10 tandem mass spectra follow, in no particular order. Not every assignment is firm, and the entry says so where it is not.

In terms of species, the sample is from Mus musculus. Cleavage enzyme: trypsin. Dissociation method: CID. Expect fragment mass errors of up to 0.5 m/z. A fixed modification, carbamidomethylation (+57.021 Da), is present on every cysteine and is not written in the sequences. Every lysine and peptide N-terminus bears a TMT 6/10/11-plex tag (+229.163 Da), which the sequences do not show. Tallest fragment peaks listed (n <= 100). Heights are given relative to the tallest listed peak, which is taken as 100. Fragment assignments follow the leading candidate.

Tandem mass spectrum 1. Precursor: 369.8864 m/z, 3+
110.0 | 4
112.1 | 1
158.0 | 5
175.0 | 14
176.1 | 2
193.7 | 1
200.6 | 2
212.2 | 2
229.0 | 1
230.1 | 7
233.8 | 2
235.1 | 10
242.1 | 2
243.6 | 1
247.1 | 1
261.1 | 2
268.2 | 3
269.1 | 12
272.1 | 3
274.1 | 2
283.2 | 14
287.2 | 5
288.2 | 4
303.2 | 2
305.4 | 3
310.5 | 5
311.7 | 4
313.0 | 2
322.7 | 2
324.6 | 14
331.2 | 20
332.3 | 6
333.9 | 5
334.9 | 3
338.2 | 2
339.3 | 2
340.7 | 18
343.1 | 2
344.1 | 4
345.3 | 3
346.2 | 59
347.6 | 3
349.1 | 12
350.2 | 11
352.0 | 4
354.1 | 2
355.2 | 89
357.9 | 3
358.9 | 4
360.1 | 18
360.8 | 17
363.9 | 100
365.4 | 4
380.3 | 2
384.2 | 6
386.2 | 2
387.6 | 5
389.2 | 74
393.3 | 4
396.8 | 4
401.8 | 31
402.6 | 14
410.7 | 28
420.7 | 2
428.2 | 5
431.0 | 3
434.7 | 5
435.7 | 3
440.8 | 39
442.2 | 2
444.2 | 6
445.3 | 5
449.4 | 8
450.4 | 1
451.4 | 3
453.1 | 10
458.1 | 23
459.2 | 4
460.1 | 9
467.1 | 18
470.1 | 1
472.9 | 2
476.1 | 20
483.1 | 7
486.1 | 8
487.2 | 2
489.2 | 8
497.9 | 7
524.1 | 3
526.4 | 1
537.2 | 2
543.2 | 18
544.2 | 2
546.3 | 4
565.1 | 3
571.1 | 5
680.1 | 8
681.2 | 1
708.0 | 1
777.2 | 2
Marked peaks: y1 +R (175.0); y3 +TL (389.2); y4 +A (460.1); y5 +T(-18.01) (543.2); y5^2 (272.1); y6^2 +H (340.7); b1 +T (331.2); b2 +P (428.2); b3^2 +H (283.2); b4^2 +T(-18.01) (324.6); b5^2 +A (360.1); b6^2 +T (410.7); b7^2 +L (467.1); y1-NH3 (158.0); b6-H2O^2 (401.8); a1 (303.2); parent-H2O^3 (363.9); imm H (110.0); y5 M+1 (544.2)
Peptide call: TPHT(-18.01)ATLR (85%); TPHTAT(-18.01)LR (5%)
Modifications: dehydration on T4; Theoretical neutral mass: 1106.6399 Da

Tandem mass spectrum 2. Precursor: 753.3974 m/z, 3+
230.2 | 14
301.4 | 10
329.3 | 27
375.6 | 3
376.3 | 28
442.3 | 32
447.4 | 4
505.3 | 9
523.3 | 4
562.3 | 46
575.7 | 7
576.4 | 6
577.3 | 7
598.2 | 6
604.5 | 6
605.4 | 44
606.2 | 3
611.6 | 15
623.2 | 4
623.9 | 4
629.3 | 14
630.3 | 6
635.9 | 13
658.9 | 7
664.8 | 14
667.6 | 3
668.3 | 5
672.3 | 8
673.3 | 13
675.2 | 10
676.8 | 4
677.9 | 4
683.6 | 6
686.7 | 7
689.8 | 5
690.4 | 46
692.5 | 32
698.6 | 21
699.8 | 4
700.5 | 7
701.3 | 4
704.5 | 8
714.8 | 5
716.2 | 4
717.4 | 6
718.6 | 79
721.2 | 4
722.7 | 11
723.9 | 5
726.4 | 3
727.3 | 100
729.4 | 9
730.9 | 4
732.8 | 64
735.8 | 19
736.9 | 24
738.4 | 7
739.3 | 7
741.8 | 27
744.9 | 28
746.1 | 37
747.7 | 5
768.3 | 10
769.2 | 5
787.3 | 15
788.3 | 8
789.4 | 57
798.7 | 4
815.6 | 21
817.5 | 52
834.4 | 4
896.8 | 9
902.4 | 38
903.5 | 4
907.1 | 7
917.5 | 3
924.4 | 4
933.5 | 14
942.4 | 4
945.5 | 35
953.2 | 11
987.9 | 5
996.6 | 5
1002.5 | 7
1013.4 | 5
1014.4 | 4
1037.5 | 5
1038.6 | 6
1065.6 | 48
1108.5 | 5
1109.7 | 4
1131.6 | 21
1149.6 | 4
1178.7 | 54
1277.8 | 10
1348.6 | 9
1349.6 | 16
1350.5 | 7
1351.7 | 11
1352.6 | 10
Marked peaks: y7 (768.3); y8 +R (924.4); y9 +L (1037.5); y10 +A (1108.5); y15^2 (815.6); b1 +V (329.3); b4 +AND (629.3); b6 +SA (787.3); b8 +PE (1013.4); b10^2 +HA (611.6); b12^2 +LR (746.1); b15^2 +PGF (896.8); b16^2 +L (953.2); b16^3 (635.9); b17^3 +S (664.8); a1 (301.4); b18^3 or b5-H2O (698.6); b4 M+1 (630.3); y7 M+1 (769.2); b6 M+1 (788.3); b8 M+1 (1014.4)
Peptide call: VANDSAPEHALRPGFLSTF (99%)
Modifications: only the fixed ones; Theoretical neutral mass: 2257.1694 Da; Cleavage: one end was not made by the enzyme

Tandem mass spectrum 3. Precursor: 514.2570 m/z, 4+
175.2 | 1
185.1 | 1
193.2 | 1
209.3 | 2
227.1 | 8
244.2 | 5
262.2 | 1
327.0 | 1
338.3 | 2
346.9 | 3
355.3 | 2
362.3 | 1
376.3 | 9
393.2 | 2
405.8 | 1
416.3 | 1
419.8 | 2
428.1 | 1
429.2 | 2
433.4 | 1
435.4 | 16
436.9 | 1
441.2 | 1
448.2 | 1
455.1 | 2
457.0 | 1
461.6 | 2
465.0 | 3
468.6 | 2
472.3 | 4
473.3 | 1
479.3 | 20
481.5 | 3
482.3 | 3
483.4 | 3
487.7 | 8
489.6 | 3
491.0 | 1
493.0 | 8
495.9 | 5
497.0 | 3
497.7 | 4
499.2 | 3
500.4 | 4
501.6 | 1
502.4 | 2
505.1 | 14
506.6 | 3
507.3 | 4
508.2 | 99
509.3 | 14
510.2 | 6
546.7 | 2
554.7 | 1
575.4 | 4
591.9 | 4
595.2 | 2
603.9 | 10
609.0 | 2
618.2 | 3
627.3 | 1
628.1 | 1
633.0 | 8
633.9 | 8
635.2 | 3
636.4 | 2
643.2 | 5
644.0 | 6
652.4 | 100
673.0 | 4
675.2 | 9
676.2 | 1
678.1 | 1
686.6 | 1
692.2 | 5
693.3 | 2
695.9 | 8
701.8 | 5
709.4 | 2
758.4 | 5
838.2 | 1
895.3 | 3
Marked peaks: y10^2 (575.4); y11^2 +G (603.9); y12^3 +P (435.4); b2 +YD (508.2); b4^2 +SR (376.3); b9^2 (591.9); b11^2 +YG (701.8); y2-H2O (244.2); y4-NH3 (472.3); y5 or y12^2 (652.4); y4-NH3 M+1 (473.3); b2 M+1 (509.3)
Peptide call: YDSRPGGYGYGYGR(+14.02)SR (85%); other (15%)
Modifications: methylation on R14; Theoretical neutral mass: 2052.9969 Da

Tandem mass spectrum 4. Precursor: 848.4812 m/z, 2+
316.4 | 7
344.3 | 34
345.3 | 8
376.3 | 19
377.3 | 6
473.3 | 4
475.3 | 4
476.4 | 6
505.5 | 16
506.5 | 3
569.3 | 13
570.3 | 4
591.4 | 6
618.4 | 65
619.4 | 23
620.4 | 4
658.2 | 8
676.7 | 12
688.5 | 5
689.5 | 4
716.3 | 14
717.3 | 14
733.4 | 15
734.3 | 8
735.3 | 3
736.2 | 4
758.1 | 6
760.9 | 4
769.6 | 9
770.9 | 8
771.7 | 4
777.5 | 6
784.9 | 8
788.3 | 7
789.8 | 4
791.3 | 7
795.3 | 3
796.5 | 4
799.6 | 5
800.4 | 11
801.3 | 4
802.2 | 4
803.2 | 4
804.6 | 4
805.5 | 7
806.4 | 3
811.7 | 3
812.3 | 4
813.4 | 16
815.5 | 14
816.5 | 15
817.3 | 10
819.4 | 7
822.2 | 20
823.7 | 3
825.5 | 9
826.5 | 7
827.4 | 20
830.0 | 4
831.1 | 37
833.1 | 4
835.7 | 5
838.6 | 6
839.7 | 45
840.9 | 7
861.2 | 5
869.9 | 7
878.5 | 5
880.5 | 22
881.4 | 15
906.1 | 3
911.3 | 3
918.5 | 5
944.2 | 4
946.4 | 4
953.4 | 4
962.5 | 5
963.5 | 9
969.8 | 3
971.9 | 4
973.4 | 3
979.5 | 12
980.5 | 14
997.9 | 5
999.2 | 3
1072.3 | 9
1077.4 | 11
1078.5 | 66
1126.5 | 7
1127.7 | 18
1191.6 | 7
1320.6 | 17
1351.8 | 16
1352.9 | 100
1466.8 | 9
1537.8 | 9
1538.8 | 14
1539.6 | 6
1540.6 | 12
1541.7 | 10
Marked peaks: y1 +K (376.3); y2 +E (505.5); y3 +I (618.4); y4 +D (733.4); y5 +F (880.5); y6 +V (979.5); y9 +PQF (1351.8); y9^2 (676.7); b3 +N(+0.98)PQ (570.3); b4 +F (717.3); b5 +V (816.5); b6 +F (963.5); b7 +D (1078.5); b8 +I (1191.6); b9 +E (1320.6); y6-NH3 (962.5); b6-NH3 (946.4); parent-H2O^2 (839.7); y1 M+1 (377.3); y2 M+1 (506.5); y3 M+1 (619.4); y4 M+1 (734.3); b5 M+1 (817.3); y5 M+1 (881.4)
Peptide call: N(+0.98)PQFVFDIEK (35%); NPQFVFDIEK at M+1 (30%); NPQ(+0.98)FVFDIEK (25%)

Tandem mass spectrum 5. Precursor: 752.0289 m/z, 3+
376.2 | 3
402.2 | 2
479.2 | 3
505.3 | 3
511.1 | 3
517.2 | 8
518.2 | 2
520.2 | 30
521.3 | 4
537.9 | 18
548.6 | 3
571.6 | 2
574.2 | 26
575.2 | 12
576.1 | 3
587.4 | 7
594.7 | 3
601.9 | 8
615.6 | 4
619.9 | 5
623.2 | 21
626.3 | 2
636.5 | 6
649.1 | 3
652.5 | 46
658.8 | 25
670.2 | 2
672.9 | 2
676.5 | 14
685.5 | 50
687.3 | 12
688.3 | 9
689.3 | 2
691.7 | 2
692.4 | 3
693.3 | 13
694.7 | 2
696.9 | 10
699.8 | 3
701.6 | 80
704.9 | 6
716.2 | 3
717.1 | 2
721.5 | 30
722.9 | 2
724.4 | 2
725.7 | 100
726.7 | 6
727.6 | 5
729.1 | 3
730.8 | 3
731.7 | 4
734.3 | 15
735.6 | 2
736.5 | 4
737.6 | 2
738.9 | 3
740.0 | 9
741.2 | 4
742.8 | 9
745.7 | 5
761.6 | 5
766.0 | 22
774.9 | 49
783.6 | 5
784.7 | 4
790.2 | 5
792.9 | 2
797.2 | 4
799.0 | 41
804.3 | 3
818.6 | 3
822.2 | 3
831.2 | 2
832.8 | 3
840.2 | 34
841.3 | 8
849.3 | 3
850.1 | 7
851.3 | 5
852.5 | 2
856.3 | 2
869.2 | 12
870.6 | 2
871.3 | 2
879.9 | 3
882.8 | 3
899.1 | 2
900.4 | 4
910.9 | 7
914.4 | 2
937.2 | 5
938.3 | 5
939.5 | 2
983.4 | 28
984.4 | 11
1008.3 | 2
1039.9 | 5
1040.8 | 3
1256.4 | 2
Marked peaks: y4 (517.2); y5 +G (574.2); y6 +L (687.3); b8^2 (623.2); b9^2 +A (658.8); b10^2 +S (701.6); b12^2 +YL (840.2); b15^2 +GDN (983.4); y4 M+1 (518.2); y5 M+1 (575.2)
Peptide call: FCFLTCDAASYLGDNLR at M+2 (90%)
Modifications: only the fixed ones; Theoretical neutral mass: 2251.0605 Da

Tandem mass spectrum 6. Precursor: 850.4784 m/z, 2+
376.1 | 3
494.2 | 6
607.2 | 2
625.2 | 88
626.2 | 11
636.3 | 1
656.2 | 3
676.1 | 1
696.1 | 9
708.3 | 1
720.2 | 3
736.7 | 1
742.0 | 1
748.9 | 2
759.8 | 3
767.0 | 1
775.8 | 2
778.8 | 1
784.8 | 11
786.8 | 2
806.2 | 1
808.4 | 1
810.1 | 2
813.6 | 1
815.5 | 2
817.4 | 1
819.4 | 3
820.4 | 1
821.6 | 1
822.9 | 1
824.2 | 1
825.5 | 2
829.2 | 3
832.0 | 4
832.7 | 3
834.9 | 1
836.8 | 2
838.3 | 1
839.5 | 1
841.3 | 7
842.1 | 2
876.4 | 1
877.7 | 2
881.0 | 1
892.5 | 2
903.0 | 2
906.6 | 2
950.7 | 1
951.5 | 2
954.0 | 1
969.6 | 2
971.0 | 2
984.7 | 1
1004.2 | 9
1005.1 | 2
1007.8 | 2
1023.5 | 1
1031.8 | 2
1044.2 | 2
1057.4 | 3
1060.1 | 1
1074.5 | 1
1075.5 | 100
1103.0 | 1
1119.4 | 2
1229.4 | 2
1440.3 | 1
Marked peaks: y6 (625.2); y7 +A (696.1); y10 +CST (1044.2); b4 (656.2); b6 +CS (903.0); b7 +T (1004.2); b8 +A (1075.5); b8-H2O (1057.4); parent-H2O^2 (841.3); y6 M+1 (626.2); b7 M+1 (1005.1)
Peptide call: LTLVCSTAPGPLEL (60%); other (40%)

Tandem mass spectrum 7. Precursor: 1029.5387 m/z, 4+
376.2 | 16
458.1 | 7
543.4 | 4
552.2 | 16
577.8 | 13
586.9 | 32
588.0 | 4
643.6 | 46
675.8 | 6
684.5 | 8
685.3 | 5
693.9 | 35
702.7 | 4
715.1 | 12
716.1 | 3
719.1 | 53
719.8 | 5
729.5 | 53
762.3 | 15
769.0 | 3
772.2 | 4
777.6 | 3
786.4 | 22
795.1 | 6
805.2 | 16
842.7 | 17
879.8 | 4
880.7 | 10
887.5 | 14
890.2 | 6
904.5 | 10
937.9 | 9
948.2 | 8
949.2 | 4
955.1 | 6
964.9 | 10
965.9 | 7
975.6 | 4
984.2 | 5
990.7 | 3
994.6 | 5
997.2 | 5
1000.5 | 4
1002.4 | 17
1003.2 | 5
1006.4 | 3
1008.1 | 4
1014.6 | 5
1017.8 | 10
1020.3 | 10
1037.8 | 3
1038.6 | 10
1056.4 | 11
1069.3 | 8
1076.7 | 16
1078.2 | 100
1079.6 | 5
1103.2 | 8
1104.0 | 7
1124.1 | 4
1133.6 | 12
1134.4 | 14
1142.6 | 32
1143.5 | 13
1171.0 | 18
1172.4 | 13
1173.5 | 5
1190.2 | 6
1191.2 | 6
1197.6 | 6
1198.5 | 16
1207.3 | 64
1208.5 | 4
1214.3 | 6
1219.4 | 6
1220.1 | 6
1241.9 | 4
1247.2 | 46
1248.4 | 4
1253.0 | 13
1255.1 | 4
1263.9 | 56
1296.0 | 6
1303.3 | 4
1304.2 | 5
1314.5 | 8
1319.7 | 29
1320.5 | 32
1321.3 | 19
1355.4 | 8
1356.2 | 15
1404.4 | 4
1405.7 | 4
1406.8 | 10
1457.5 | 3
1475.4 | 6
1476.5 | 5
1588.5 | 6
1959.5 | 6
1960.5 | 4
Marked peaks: y1 +K (376.2); y9 (1314.5); y11^2 +PC (786.4); y12^2 +K (964.9); y14^2 +PE (1078.2); y15^2 +E (1142.6); y15^3 (762.3); y16^2 +E (1207.3); y16^3 (805.2); y17^2 +L (1263.9); y18^3 +L (880.7); y19^2 +A (1356.2); y19^3 (904.5); y20^3 +T (937.9); y23^3 +TSL (1038.6); y24^3 +D (1076.7); y29^3 (1253.0); b2 +EV (458.1); b4 +EQ (715.1); b6 +GD (887.5); b7 +D (1002.4); b8^2 +T (552.2); b24^3 (1056.4); b29^3 (1247.2); y15-H2O^2 (1133.6); b9-H2O (1172.4); b17-H2O^2 (1020.3); y18^2 or b20^2 (1320.5); b4 M+1 (716.1); b7 M+1 (1003.2)
Peptide call: EVEQGDDTSLTALLEEPEKPCPLRPSCLDK at M+1 (99%)
Modifications: only the fixed ones; Theoretical neutral mass: 4113.1218 Da

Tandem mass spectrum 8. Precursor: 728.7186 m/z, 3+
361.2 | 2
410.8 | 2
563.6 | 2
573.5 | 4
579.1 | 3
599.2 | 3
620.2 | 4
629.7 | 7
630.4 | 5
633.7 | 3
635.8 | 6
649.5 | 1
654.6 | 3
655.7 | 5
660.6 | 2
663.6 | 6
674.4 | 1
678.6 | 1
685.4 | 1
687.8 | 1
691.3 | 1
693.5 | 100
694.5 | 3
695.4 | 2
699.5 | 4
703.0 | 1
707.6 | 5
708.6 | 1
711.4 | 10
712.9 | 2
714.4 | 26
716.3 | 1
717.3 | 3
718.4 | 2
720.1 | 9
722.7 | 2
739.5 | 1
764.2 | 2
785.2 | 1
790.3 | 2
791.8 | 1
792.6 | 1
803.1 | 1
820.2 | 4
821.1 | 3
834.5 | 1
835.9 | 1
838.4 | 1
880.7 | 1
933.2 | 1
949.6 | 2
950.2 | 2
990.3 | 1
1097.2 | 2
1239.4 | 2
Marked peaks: y12^2 (599.2); y13^2 +L (655.7); b5 (720.1); b12^2 (693.5)
Peptide call: GQTGFPGLTGLQGPQGEPGR at M+1 (50%); AVVYSNSREECSTALLR (5%); other (45%)

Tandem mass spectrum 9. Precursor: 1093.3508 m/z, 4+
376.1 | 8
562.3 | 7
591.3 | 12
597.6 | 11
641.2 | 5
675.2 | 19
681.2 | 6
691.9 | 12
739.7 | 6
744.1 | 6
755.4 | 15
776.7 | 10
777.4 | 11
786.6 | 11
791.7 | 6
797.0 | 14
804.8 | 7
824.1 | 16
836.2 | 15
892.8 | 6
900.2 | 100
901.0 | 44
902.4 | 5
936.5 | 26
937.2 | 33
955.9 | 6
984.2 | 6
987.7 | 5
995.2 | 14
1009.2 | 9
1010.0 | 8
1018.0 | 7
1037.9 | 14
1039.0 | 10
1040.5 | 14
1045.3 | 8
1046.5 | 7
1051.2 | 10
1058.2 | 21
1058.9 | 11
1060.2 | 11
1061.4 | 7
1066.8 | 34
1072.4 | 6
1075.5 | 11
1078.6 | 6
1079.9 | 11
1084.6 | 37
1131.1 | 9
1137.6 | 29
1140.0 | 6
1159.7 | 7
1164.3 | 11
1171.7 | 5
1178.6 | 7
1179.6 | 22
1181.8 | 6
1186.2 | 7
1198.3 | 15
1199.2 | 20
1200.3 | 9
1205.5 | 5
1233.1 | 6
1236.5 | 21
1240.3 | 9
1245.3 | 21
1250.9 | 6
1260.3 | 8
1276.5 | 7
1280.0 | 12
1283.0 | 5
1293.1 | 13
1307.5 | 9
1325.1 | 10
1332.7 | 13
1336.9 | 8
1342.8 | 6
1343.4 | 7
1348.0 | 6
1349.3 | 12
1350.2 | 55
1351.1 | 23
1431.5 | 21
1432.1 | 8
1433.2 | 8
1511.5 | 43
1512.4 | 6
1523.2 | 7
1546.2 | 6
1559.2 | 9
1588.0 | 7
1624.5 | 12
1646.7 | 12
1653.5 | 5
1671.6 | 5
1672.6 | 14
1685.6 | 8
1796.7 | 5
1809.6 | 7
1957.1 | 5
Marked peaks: y1 +K (376.1); y4 +GGT (591.3); y5 +W (777.4); b10^2 (691.9); b12^2 +PL (797.0); b21^2 (1236.5); b22^2 +N (1293.1); b23^2 +I (1350.2); b27^2 (1559.2); y9-H2O (1178.6); y9-NH3 or b20^2 (1179.6)
Peptide call: VLLECDGRPIPLPSLQGIAVLNIPSYAGGTNFWGGTK at M+1 (98%)
Modifications: only the fixed ones; Theoretical neutral mass: 4368.3710 Da

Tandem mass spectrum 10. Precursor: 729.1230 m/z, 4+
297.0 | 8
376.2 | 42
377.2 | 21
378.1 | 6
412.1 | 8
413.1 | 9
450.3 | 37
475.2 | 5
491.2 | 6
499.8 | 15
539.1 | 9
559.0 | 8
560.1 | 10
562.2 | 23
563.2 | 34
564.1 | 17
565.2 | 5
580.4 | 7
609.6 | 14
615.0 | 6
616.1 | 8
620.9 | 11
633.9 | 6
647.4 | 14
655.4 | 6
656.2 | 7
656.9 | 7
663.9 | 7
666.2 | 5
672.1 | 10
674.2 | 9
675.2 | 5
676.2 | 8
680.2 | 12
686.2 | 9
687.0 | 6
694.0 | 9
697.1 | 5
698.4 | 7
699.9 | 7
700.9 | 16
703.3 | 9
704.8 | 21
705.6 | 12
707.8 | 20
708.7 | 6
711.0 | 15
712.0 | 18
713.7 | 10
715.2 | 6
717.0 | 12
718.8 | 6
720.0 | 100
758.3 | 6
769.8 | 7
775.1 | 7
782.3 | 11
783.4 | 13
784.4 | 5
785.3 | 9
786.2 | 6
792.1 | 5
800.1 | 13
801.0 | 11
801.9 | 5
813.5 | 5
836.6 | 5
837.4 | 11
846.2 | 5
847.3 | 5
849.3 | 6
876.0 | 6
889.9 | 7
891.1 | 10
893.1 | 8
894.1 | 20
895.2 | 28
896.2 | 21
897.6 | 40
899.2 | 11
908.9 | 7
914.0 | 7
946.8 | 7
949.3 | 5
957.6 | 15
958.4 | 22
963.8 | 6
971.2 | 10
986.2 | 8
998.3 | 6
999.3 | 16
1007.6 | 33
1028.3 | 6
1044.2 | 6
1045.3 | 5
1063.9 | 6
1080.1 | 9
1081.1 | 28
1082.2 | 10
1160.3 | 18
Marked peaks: y3 +NSR (376.2); y4 +Y (539.1); y5 +M(+15.99) (686.2); y13^2 (837.4); y15^2 +NQ (958.4); y16^2 +V (1007.6); b6^2 (450.3); b11^2 (713.7); b5-NH3 or y6-NH3 (783.4)
Peptide call: QQISNVVNQANLQLFWNM(+15.99)YNSR at M+1 (55%); QQISNVVNQANLQLFW(+15.99)NMYNSR at M+1 (15%); other (30%)